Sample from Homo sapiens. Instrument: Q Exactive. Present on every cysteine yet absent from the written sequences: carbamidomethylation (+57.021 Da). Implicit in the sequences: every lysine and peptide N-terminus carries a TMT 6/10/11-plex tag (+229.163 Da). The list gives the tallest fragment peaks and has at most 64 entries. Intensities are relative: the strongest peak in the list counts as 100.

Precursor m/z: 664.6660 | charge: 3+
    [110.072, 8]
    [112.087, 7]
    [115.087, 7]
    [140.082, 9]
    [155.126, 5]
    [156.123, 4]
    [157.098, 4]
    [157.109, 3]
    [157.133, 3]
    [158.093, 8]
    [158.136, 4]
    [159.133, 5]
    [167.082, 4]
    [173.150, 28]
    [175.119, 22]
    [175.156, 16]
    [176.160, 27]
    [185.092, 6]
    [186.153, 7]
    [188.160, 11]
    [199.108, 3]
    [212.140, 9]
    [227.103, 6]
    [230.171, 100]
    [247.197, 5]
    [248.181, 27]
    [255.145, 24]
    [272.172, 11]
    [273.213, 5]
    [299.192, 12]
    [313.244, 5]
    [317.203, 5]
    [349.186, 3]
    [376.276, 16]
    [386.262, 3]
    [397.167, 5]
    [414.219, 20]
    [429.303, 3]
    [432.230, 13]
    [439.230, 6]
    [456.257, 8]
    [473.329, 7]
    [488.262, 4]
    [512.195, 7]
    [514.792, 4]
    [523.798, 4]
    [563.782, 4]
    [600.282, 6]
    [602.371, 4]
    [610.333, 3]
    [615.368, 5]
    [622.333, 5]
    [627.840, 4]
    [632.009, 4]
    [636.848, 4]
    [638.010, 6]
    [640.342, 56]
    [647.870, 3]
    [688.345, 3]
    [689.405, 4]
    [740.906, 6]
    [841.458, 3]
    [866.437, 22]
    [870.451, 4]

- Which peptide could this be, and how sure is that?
  S[Phospho]DGEAKPEPSPSPR, 99%

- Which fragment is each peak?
  175.119 y1
272.172 y2
456.257 y4
640.342 y6
866.437 y8
647.870 y10^2
740.906 y12^2
397.167 b1
512.195 b2
563.782 b6^2
157.109 y1-H2O
158.093 y1-NH3
255.145 y2-NH3
439.230 y4-NH3
622.333 y6-H2O
414.219 b2-H3PO4
600.282 b4-H3PO4
514.792 b6-H3PO4^2
627.840 b8-H3PO4^2
632.009 p-H3PO4^3
615.368 internal GEAK
112.087 imm R-NH3
230.171 whole tag

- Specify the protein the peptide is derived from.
  DNA (cytosine-5)-methyltransferase 1 (DNMT1, P26358), residues 143 to 156.

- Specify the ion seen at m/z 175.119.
  You are looking at y1 at m/z 175.119, which corresponds to the last residue (R), charge 1+.

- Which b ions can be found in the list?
  b1, b2 and b6.